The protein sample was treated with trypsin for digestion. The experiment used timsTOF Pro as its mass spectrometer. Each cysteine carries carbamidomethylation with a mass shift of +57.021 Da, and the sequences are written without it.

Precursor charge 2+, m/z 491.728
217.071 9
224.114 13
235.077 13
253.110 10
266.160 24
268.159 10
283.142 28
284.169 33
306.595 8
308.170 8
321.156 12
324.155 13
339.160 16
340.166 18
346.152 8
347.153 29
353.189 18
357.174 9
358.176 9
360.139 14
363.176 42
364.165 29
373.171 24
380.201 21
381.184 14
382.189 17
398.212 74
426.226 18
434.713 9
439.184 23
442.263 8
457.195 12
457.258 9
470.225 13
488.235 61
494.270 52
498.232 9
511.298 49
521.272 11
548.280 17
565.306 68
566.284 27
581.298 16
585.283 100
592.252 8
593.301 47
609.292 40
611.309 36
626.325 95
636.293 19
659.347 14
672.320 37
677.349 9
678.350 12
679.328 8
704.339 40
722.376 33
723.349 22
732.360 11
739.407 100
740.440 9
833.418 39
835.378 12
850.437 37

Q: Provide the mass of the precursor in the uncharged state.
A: 981.441 Da, found by subtracting 1.00728 from the m/z and multiplying the difference by 2.

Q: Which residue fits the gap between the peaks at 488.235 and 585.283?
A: The two peaks differ by 97.048; this matches proline (P), residue mass 97.053.

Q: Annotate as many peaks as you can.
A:
y4 488.24
y5 +P 585.28
y6 +S 672.32
y7 +Y 835.38
y3-H2O 373.17
y4-H2O 470.23
a2 283.14

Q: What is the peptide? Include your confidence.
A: FYSPPEDK (confidence 98%)